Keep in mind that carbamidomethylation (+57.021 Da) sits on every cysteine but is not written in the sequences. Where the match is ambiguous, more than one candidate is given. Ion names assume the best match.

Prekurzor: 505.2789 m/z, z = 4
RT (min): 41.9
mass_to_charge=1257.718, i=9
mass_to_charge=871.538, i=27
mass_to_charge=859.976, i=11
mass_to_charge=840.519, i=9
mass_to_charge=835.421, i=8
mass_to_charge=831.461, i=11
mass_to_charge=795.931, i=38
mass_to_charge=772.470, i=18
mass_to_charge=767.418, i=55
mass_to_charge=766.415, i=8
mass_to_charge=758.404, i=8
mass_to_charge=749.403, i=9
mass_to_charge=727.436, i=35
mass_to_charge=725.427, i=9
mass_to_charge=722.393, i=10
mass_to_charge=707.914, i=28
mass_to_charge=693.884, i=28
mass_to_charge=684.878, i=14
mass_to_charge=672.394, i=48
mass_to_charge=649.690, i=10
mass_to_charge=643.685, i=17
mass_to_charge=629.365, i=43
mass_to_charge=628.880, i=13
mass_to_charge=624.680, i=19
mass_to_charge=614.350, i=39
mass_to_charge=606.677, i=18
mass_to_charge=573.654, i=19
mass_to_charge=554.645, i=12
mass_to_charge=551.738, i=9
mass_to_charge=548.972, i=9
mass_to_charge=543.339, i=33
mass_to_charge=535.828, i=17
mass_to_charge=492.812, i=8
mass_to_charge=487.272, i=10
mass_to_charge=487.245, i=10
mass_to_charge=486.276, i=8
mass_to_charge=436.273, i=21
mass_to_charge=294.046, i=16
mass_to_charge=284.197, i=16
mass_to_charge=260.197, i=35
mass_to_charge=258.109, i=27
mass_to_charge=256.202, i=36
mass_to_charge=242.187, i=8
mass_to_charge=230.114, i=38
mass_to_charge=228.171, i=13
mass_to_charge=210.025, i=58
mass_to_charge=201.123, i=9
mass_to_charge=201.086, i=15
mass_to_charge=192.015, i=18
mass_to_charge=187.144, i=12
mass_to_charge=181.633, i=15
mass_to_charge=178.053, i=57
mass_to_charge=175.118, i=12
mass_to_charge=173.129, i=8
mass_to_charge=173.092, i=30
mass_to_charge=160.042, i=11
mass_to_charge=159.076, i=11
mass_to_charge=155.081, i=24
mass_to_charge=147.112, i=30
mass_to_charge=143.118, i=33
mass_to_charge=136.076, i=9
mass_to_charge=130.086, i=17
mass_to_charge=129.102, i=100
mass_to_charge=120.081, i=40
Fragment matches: no assignments
Peptide candidates: no confident match
Observed mass: 2017.086 Da

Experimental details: The biological source of the sample is Mus musculus. Sample conditions: material: keratinocytes; genotype: Cre-inducible TurboID-MAP3K1 transgenic. The protease used was trypsin. Instrument: Orbitrap Eclipse; fragmentation: HCD.